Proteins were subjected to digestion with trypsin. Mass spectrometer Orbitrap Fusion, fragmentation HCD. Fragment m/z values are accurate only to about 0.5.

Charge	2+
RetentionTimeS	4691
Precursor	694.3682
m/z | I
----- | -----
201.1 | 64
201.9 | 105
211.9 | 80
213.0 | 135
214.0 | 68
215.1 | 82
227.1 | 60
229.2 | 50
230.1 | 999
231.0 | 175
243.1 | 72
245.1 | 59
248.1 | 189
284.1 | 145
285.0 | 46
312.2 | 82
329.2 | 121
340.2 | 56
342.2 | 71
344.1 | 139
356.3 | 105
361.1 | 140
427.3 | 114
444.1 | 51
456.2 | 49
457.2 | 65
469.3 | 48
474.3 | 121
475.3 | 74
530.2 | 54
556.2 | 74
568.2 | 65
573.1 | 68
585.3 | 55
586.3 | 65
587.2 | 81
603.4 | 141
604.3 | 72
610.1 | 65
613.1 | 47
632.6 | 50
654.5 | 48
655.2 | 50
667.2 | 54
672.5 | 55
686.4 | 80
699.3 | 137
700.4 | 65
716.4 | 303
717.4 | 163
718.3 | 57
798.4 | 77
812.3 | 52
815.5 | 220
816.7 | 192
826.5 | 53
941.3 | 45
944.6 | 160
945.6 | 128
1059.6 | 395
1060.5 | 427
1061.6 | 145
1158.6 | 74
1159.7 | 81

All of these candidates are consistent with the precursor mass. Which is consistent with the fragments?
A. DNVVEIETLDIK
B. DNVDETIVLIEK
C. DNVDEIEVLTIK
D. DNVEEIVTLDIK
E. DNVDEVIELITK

DNVDEVIELITK, candidate E.

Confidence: secure
Annotation: 230.1 [b2], 1059.6 [y9], 716.4 [y6], 815.5 [y7], 248.1 [y2], 717.4 [y6 13C], 944.6 [y8], 603.4 [y5], 361.1 [y3], 344.1 [y3-NH3], 699.3 [y6-NH3], 213.0 [b2-NH3], 329.2 [b3], 474.3 [y4], 201.9 [a2], 312.2 [b3-NH3], 211.9 [b2-H2O], 798.4 [y7-NH3], 556.2 [b5-NH3], 1158.6 [y10], 604.3 [y5 13C], 573.1 [b5], 586.3 [y5-NH3], 700.4 [y6-NH3 13C], 585.3 [y5-H2O], 530.2 [y9²⁺], 444.1 [b4], 655.2 [b6-NH3]